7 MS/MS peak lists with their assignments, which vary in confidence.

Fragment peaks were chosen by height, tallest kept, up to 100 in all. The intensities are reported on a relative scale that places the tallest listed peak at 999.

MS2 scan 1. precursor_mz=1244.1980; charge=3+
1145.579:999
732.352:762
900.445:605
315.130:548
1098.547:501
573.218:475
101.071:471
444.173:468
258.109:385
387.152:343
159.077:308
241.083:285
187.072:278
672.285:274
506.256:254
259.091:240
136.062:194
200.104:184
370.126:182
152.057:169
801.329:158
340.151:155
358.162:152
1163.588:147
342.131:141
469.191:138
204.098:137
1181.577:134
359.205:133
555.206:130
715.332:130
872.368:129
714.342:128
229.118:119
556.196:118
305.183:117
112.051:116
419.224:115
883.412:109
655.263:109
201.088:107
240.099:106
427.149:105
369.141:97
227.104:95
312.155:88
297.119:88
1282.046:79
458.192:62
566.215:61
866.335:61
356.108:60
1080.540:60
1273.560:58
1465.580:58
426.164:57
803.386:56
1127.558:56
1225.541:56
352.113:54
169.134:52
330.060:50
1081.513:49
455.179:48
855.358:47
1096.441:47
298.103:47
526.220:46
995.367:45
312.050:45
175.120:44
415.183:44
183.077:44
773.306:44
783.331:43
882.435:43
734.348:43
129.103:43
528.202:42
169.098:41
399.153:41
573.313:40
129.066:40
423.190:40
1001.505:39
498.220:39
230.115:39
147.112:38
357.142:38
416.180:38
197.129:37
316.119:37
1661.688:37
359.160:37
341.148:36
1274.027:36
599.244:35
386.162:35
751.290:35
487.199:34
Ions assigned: 147.112 is y1, 305.183 is y3, 419.224 is y4, 506.256 is y5, 732.352 is y7, 803.386 is y8, 900.445 is y9, 1001.505 is y10, 1098.547 is y11, 187.072 is b2, 315.130 is b3, 444.173 is b4, 573.218 is b5, 672.285 is b6, 801.329 is b7, 872.368 is b8, 129.103 is y1-H2O, 714.342 is y7-H2O, 715.332 is y7-NH3, 358.162 is y7-NH3^2, 882.435 is y9-H2O, 883.412 is y9-NH3, 1080.540 is y11-H2O, 1081.513 is y11-NH3, 1181.577 is y12-H3PO4, 734.348 is y16-H3PO4^2, 1274.027 is y25-NH3^2, 1282.046 is y26-H3PO4^2, 297.119 is b3-H2O, 298.103 is b3-NH3, 426.164 is b4-H2O, 427.149 is b4-NH3, 555.206 is b5-H2O, 556.196 is b5-NH3, 655.263 is b6-NH3, 159.077 is a2, 416.180 is a4, 129.066 is int(AG), 169.098 is int(AP), 169.134 is int(PV-CO), 183.077 is int(EA-H2O), 197.129 is int(PV), 200.104 is int(AQ), 201.088 is int(EA), 227.104 is int(PE), 229.118 is int(EV), 230.115 is int(TAG), 240.099 is int(QE-H2O), 241.083 is int(EE-H2O), 258.109 is int(QE), 259.091 is int(EE), 342.131 is int(PED), 359.160 is int(ETAG), 369.141 is int(QEE-H2O), 387.152 is int(QEE), 458.192 is int(AQEE), 101.071 is immonium Q
Possible sequences:
#1 DAQEEVEAPVPEDSHNADETAGSAT[+79.9663]PTPAPESNGTK picked at isotope +2: moderate
#2 DAQEEVEAPVPEDSHNADETAGS[+79.9663]ATPTPAPESNGTK picked at isotope +2: very weak

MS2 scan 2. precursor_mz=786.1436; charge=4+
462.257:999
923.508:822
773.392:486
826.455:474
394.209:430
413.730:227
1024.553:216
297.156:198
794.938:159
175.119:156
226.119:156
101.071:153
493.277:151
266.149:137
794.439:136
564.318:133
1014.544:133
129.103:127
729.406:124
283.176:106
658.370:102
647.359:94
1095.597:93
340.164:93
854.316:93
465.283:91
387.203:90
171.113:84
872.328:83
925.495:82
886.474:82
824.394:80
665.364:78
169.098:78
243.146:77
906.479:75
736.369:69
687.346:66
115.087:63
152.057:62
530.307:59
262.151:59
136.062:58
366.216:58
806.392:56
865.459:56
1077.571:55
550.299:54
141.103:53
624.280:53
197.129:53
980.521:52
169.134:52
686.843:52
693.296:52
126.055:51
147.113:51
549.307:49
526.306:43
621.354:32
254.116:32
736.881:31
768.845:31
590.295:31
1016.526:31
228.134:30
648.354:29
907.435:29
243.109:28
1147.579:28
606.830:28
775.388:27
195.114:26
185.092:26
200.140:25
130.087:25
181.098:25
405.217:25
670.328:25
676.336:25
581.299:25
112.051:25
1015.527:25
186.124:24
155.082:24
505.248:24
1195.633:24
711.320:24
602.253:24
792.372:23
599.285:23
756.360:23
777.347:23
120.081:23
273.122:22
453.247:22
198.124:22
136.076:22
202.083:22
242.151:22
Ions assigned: 175.119 is y1, 530.307 is y4, 658.370 is y5, 729.406 is y6, 826.455 is y7, 413.730 is y7^2, 923.508 is y8, 462.257 is y8^2, 1024.553 is y9, 1095.597 is y10, 794.439 is y15^2, 243.146 is b2, 624.280 is b5, 711.320 is b6, 824.394 is b7, 599.285 is b11^2, 777.347 is b14^2, 405.217 is y7-NH3^2, 906.479 is y8-NH3, 1077.571 is y10-H2O, 226.119 is b2-NH3, 526.306 is b5-H3PO4, 693.296 is b6-H2O, 806.392 is b7-H2O, 907.435 is b8-H2O, 550.299 is b11-H3PO4^2, 768.845 is b14-NH3^2, 141.103 is int(PA-CO), 169.098 is int(PA), 171.113 is int(VA), 195.114 is int(PP), 200.140 is int(QV-CO), 202.083 is int(SN), 228.134 is int(QV), 243.109 is int(NQ), 266.149 is int(PPA), 273.122 is int(SNA), 297.156 is int(PAQ), 340.164 is int(NQP), 394.209 is int(QPPA), 493.277 is int(PPAQV), 564.318 is int(PPAQVA), 101.071 is immonium Q, 794.938 is y15^2 isotope
Possible sequences:
#1 KNS[+79.9663]TLSITSNANNQPPAQVATPPAQQQVR picked at isotope +1: moderate
#2 KNST[+79.9663]LSITSNANNQPPAQVATPPAQQQVR picked at isotope +1: very weak

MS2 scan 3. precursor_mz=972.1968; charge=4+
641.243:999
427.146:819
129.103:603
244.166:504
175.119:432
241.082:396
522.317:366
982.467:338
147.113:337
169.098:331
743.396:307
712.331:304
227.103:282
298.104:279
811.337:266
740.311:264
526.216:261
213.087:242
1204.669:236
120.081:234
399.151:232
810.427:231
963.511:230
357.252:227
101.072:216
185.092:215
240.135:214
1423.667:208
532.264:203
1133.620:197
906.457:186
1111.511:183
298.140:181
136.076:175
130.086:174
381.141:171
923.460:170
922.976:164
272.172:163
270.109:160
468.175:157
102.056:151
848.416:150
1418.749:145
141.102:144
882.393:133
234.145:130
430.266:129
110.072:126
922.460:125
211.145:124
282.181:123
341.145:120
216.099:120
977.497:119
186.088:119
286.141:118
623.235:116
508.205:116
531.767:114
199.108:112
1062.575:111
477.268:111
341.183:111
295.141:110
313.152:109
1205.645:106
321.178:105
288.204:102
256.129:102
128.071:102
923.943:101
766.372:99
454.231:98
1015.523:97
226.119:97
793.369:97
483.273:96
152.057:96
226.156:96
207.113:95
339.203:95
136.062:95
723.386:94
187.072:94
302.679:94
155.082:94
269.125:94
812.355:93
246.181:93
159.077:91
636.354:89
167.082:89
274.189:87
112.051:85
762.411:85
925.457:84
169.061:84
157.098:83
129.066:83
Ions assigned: 175.119 is y1, 288.204 is y2, 522.317 is y4, 636.354 is y5, 723.386 is y6, 810.427 is y7, 925.457 is y8, 982.467 is y9, 1111.511 is y10, 1423.667 is y13, 712.331 is y13^2, 186.088 is b2, 454.231 is y8-H2O^2, 169.061 is b2-NH3, 269.125 is b3-H2O, 270.109 is b3-NH3, 399.151 is b4-NH3, 766.372 is b8-H3PO4, 101.072 is a1, 256.129 is int(PAS), 282.181 is int(PAL), 286.141 is int(STP), 295.141 is int(PSQ-H2O), 313.152 is int(PSQ), 341.145 is int(NEP), 341.183 is int(PDK), 102.056 is immonium E, 110.072 is immonium H
Possible sequences:
#1 QGTES[+79.9663]PALATSSTPDKPASLAAGNEPSQEGDSSNPHIR picked at isotope +1: weak
#2 QGTESPALATSST[+79.9663]PDKPASLAAGNEPSQEGDSSNPHIR picked at isotope +1: very weak
#3 QGTESPALATS[+79.9663]STPDKPASLAAGNEPSQEGDSSNPHIR picked at isotope +1: very weak

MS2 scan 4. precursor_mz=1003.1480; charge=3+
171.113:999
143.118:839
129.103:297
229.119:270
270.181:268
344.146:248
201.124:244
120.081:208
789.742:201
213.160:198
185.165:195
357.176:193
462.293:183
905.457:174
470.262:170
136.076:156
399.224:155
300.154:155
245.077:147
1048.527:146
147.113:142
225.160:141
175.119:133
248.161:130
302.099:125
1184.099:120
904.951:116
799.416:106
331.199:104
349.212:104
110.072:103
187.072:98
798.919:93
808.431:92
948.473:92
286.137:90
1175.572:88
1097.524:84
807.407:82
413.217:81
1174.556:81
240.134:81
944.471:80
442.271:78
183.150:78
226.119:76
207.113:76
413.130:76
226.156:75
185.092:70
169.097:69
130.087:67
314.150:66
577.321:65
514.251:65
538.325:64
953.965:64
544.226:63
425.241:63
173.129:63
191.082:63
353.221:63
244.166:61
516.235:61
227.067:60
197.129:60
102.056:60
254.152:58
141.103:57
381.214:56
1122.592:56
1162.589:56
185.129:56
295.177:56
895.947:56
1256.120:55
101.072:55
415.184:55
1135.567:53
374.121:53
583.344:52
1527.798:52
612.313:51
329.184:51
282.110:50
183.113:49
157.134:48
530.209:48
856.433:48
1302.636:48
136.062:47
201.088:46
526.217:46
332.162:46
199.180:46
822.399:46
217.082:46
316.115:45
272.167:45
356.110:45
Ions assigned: 147.113 is y1, 248.161 is y2, 349.212 is y3, 462.293 is y4, 577.321 is y5, 807.407 is y7, 944.471 is y8, 1174.556 is y10, 1527.798 is y13, 1097.524 is y19^2, 171.113 is b2, 270.181 is b3, 399.224 is b4, 514.251 is b5, 129.103 is y1-H2O, 130.087 is y1-NH3, 331.199 is y3-H2O, 798.919 is y14-H3PO4^2, 856.433 is y15-H3PO4^2, 904.951 is y16-H3PO4^2, 948.473 is y17-H3PO4^2, 1048.527 is y19-H3PO4^2, 381.214 is b4-H2O, 143.118 is a2, 300.154 is int(EGI), 302.099 is int(DEG), 344.146 is int(VED), 356.110 is int(EDE-H2O), 374.121 is int(EDE), 415.184 is int(DEGI), 102.056 is immonium E, 110.072 is immonium H, 799.416 is y14-H3PO4^2 isotope, 905.457 is y16-H3PO4^2 isotope
Possible sequences:
#1 AVVEDEGISLSPDS[+79.9663]PKKTEHTEDLTTK picked at isotope +1: very strong

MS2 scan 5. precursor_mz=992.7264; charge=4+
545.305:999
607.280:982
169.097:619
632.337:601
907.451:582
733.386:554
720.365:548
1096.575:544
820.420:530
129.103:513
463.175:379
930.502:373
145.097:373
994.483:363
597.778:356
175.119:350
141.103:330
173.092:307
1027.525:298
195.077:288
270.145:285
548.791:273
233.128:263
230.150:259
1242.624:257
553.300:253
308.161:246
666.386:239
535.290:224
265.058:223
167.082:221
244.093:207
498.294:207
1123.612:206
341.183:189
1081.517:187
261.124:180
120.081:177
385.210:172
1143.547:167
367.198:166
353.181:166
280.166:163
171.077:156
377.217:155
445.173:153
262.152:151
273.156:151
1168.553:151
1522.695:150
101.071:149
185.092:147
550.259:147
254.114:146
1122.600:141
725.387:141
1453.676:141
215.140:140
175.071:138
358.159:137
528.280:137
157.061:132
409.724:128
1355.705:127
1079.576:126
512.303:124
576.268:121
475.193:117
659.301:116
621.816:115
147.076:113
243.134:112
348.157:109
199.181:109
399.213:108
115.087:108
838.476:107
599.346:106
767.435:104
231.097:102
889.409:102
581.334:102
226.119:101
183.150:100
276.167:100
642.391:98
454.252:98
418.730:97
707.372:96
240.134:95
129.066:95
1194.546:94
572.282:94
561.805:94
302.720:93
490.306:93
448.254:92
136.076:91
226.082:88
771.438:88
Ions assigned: 175.119 is y1, 276.167 is y2, 377.217 is y3, 448.254 is y4, 545.305 is y5, 273.156 is y5^2, 632.337 is y6, 733.386 is y7, 367.198 is y7^2, 820.420 is y8, 907.451 is y9, 994.483 is y10, 1081.517 is y11, 1168.553 is y12, 1453.676 is y15, 173.092 is b2, 270.145 is b3, 341.183 is b4, 725.387 is b8, 838.476 is b9, 528.280 is y5-NH3, 308.161 is y6-NH3^2, 576.268 is y12-NH3^2, 1522.695 is y16-H2O, 707.372 is b8-H2O, 1079.576 is b12-H3PO4, 145.097 is a2, 240.134 is int(APA), 348.157 is int(PYS), 353.181 is int(PAPS), 385.210 is int(PSSI), 498.294 is int(PSSII), 553.300 is int(PAPSSI), 599.346 is int(PSSIIT), 136.076 is immonium Y
Possible sequences:
#1 TAPAPSSIITS[+79.9663]APYSDLTETLTKSPTSSSSSSTSPATTR picked at isotope +2: very weak
#2 TAPAPSSIITSAPYSDLTETLTKS[+79.9663]PTSSSSSSTSPATTR picked at isotope +2: very weak
#3 TAPAPSSIIT[+79.9663]SAPYSDLTETLTKSPTSSSSSSTSPATTR picked at isotope +2: very weak
#4 TAPAPSSIITSAPYS[+79.9663]DLTETLTKSPTSSSSSSTSPATTR picked at isotope +2: very weak

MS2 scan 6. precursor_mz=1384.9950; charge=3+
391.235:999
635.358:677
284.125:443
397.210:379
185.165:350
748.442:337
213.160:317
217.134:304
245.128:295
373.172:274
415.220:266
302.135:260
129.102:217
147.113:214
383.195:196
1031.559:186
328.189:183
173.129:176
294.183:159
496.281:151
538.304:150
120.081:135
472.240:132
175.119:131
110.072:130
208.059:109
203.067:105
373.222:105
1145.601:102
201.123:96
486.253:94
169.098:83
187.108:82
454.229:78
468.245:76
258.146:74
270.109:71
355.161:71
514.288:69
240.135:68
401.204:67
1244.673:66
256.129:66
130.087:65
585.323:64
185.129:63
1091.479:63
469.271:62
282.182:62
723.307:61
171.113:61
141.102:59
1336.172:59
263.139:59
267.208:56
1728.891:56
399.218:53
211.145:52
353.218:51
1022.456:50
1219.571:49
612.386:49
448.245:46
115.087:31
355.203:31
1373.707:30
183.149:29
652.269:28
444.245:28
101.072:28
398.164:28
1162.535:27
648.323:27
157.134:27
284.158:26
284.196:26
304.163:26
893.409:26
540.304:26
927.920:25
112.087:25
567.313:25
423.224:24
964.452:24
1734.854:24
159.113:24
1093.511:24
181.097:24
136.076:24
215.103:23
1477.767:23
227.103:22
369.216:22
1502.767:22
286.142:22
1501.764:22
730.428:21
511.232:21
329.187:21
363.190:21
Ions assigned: 147.113 is y1, 294.183 is y2, 391.235 is y3, 538.304 is y4, 635.358 is y5, 748.442 is y6, 1031.559 is y9, 1145.601 is y10, 1244.673 is y11, 1373.707 is y12, 1501.764 is y13, 1728.891 is y16, 213.160 is b2, 328.189 is b3, 415.220 is b4, 514.288 is b5, 585.323 is b6, 1091.479 is b22^2, 129.102 is y1-H2O, 130.087 is y1-NH3, 373.222 is y3-H2O, 1734.854 is y34-H3PO4^2, 397.210 is b4-H2O, 496.281 is b5-H2O, 567.313 is b6-H2O, 185.165 is a2, 141.102 is int(AP-CO), 159.113 is int(SV-CO), 169.098 is int(AP), 171.113 is int(VA), 183.149 is int(IP-CO), 187.108 is int(SV), 203.067 is int(DS), 211.145 is int(IP), 215.103 is int(VD), 217.134 is int(PF-CO), 240.135 is int(SVA-H2O), 245.128 is int(PF), 258.146 is int(SVA), 270.109 is int(PGD), 284.125 is int(PAD), 302.135 is int(VDS), 373.172 is int(DSVA), 401.204 is int(VDSV), 101.072 is immonium Q, 110.072 is immonium H, 120.081 is immonium F, 1502.767 is y13 isotope
Possible sequences:
#1 IVDSVAPGDSASHAGIES[+79.9663]PSHSQLGGIQEVNPADIPFPFK picked at isotope +2: weak
#2 IVDSVAPGDSASHAGIESPSHS[+79.9663]QLGGIQEVNPADIPFPFK picked at isotope +2: very weak
#3 IVDSVAPGDSASHAGIESPS[+79.9663]HSQLGGIQEVNPADIPFPFK picked at isotope +2: very weak
#4 IVDSVAPGDS[+79.9663]ASHAGIESPSHSQLGGIQEVNPADIPFPFK picked at isotope +2: very weak

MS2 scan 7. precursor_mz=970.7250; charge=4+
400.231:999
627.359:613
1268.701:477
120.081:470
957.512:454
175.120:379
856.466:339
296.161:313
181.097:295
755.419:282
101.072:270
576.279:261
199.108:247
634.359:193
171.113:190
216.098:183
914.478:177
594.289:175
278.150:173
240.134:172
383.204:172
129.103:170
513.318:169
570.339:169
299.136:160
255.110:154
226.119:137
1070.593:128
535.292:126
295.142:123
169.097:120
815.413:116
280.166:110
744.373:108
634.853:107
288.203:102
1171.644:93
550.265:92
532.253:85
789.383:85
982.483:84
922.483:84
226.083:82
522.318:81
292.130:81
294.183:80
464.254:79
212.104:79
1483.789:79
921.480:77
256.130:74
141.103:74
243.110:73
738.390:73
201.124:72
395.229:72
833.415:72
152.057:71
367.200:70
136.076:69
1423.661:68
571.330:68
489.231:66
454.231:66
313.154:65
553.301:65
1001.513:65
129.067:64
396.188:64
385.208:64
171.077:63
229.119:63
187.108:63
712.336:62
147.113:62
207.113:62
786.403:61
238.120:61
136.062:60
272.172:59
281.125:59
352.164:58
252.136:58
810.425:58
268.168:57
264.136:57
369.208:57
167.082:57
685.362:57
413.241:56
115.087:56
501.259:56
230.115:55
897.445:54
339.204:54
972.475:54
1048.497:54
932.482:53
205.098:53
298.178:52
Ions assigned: 175.120 is y1, 400.231 is y3, 513.318 is y4, 570.339 is y5, 627.359 is y6, 755.419 is y7, 856.466 is y8, 957.512 is y9, 1070.593 is y10, 1171.644 is y11, 1268.701 is y12, 634.853 is y12^2, 1483.789 is y14, 383.204 is y3-NH3, 738.390 is y7-NH3, 171.077 is b2-H3PO4, 299.136 is b3-H3PO4, 396.188 is b4-H3PO4, 594.289 is b6-H3PO4, 833.415 is b9-H3PO4, 932.482 is b10-H3PO4, 141.103 is int(PA-CO), 169.097 is int(PA), 171.113 is int(AV), 181.097 is int(PT-H2O), 187.108 is int(VS), 199.108 is int(PT), 201.124 is int(TV), 205.098 is int(FG), 212.104 is int(NP), 216.098 is int(NT), 226.119 is int(QP), 230.115 is int(TQ), 240.134 is int(PAA), 243.110 is int(QN), 268.168 is int(GLP), 278.150 is int(PPT-H2O), 280.166 is int(PTV-H2O), 292.130 is int(SFG), 295.142 is int(NPT-H2O), 296.161 is int(PPT), 298.178 is int(PTV), 313.154 is int(NPT), 339.204 is int(LPQ), 352.164 is int(FGF), 367.200 is int(PTPA), 385.208 is int(PTVS), 413.241 is int(TPTL), 464.254 is int(PPTPA), 535.292 is int(PPTPAA), 101.072 is immonium Q, 120.081 is immonium F
Possible sequences:
#1 TS[+79.9663]QPPTPAAVSFGFQNNPTVSSVNTPTLTTQGGLPQR picked at isotope +2: weak
#2 TSQPPT[+79.9663]PAAVSFGFQNNPTVSSVNTPTLTTQGGLPQR picked at isotope +2: very weak
#3 T[+79.9663]SQPPTPAAVSFGFQNNPTVSSVNTPTLTTQGGLPQR picked at isotope +2: very weak
#4 TSQPPTPAAVS[+79.9663]FGFQNNPTVSSVNTPTLTTQGGLPQR picked at isotope +2: very weak

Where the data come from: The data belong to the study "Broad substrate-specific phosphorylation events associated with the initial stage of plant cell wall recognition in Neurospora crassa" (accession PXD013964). The sample originates from Neurospora crassa. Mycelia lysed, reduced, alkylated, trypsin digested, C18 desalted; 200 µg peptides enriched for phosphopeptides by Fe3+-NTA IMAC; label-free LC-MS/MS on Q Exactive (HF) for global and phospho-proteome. The peptides result from digestion with trypsin.